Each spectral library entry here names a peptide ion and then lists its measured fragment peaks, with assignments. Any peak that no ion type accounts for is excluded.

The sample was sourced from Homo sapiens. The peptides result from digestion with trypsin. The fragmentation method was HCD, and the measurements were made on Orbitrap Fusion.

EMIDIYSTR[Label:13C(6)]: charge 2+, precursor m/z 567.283
233.092/24 (a2)
532.280/43 (y4)
645.365/53 (y5)
760.406/100 (y6)
873.470/55 (y7)
Conf.: 99%

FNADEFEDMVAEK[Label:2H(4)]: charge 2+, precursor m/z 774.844
120.081/100 (Imm-F)
133.127/7 (y1-H2O)
134.111/7 (y1-NH3)
151.137/10 (y1)
186.087/12 (NA internal)
187.071/7 (AD internal)
234.122/10 (a2)
245.096/23 (b2-NH3)
262.119/77 (b2)
262.168/8 (y2-H2O)
280.181/9 (y2)
316.124/6 (b3-NH3)
333.156/15 (b3)
351.216/43 (y3)
392.146/15 (DEF internal)
430.158/7 (NADE internal)
431.151/16 (b4-NH3)
448.185/10 (b4)
450.283/20 (y4)
560.197/8 (b5-NH3)
581.328/24 (y5)
696.358/21 (y6)
707.258/7 (b6-NH3)
825.399/29 (y7)
972.464/47 (y8)
1083.497/17 (y9-H2O)
1101.497/22 (y9)
1216.534/27 (y10)
1287.573/31 (y11)
Conf.: 99%

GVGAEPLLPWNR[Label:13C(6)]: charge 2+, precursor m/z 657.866
129.101/10 (a2)
214.117/8 (b3)
257.160/4 (a4)
285.156/5 (b4)
386.205/11 (a5)
414.197/5 (b5)
451.270/7 (y7 2+)
511.261/6 (LPWN internal)
561.286/7 (y4-NH3)
578.314/54 (y4)
624.339/9 (b7)
691.397/13 (y5)
804.476/7 (y6)
884.504/12 (y7-NH3)
901.534/100 (y7)
1030.573/16 (y8)
1158.632/9 (y10)
Conf.: 99%

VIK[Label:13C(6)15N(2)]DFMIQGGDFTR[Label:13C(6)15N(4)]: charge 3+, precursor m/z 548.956
120.080/6 (Imm-F)
185.127/9 (y1)
185.165/18 (a2)
213.159/3 (b2)
235.107/4 (DF-CO internal)
252.143/6 (K[Label:13C(6)15N(2)]D internal)
263.102/5 (DF internal)
286.174/7 (y2)
386.684/17 (y7-H2O 2+)
394.140/10 (DFM internal)
399.213/3 (K[Label:13C(6)15N(2)]DF internal)
433.243/29 (y3)
464.294/5 (b4)
530.253/21 (K[Label:13C(6)15N(2)]DFM internal)
531.248/3 (y4-NH3)
605.293/13 (y5)
611.364/7 (b5)
644.305/3 (y6-H2O)
662.314/100 (y6)
716.859/7 (y12 2+)
742.406/28 (b6)
772.367/8 (y7-H2O)
773.344/37 (y7-NH3)
790.372/45 (y7)
855.489/5 (b7)
903.457/9 (y8)
1034.496/3 (y9)
Conf.: 99%

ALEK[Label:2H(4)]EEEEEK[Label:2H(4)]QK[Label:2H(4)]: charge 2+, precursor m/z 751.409
133.127/61 (y1-H2O)
157.134/51 (a2)
185.129/55 (b2)
261.186/23 (y2-H2O)
262.170/49 (y2-NH3)
279.195/27 (y2)
411.317/31 (y3)
575.333/37 (b5)
586.323/27 (y9-NH3 2+)
594.833/73 (y9 2+)
650.344/50 (y10-H2O 2+)
659.349/38 (y10 2+)
676.341/29 (b11 2+)
715.895/42 (y11 2+)
742.391/36 (precursor-H2O 2+)
742.900/50 (precursor-NH3 2+)
910.476/24 (y7-NH3)
927.483/50 (y7)
1038.516/28 (y8-H2O)
1056.522/100 (y8)
1091.493/23 (b9)
1188.653/37 (y9)
Conf.: 99%

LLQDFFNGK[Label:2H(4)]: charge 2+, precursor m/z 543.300
120.081/35 (Imm-F)
199.180/100 (a2)
208.159/10 (y2)
227.174/22 (b2)
305.174/10 (y3-NH3)
322.201/26 (y3)
391.160/8 (QDF internal)
421.210/21 (y7-H2O 2+)
469.268/31 (y4)
616.340/38 (y5)
731.365/58 (y6)
841.409/22 (y7-H2O)
842.396/65 (y7-NH3)
859.423/76 (y7)
972.508/23 (y8)
Conf.: 99%